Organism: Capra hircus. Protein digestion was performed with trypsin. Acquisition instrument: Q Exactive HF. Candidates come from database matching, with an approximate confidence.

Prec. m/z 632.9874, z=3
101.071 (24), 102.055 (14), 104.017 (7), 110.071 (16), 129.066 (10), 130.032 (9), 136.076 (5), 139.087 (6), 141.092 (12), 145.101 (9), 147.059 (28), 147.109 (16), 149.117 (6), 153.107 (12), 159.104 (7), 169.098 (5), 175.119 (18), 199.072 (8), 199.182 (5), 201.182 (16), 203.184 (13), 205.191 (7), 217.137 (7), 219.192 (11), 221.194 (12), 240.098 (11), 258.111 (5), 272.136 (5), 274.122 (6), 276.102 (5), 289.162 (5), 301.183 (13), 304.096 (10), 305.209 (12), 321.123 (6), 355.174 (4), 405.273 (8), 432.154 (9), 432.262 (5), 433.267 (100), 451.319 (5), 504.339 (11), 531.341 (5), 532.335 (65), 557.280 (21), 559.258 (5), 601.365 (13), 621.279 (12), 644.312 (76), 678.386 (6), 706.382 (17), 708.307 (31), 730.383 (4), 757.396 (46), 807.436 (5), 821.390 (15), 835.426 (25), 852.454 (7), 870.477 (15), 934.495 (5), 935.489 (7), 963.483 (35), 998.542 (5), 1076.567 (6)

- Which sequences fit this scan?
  {"[iTRAQ8plex]-QVC[Propionamide]EQLISGQM[Oxidation]NR": 0.90}

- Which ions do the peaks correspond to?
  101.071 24 Imm-Q
102.055 14 Imm-E
104.017 7 n/a
110.071 16 n/a
129.066 10 n/a
130.032 9 n/a
136.076 5 n/a
139.087 6 n/a
141.092 12 n/a
145.101 9 n/a
147.059 28 n/a
147.109 16 n/a
149.117 6 n/a
153.107 12 n/a
159.104 7 n/a
169.098 5 n/a
175.119 18 y1
199.072 8 n/a
199.182 5 n/a
201.182 16 n/a
203.184 13 n/a
205.191 7 n/a
217.137 7 n/a
219.192 11 n/a
221.194 12 n/a
240.098 11 n/a
258.111 5 n/a
272.136 5 y2-NH3
274.122 6 y4-NH3++
276.102 5 n/a
289.162 5 y2
301.183 13 n/a
304.096 10 n/a
305.209 12 intact tag
321.123 6 n/a
355.174 4 n/a
405.273 8 a1
432.154 9 internal C[Propionamide]EQ
432.262 5 n/a
433.267 100 b1
451.319 5 n/a
504.339 11 a2
531.341 5 n/a
532.335 65 b2
557.280 21 y5-CH4SO
559.258 5 n/a
601.365 13 n/a
621.279 12 y5
644.312 76 y6-CH4SO
678.386 6 a3
706.382 17 b3
708.307 31 y6
730.383 4 n/a
757.396 46 y7-CH4SO
807.436 5 a4
821.390 15 y7
835.426 25 b4
852.454 7 n/a
870.477 15 y8-CH4SO
934.495 5 n/a
935.489 7 a5
963.483 35 b5
998.542 5 n/a
1076.567 6 b6

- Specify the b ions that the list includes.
  b1, b2, b3, b4, b5 and b6.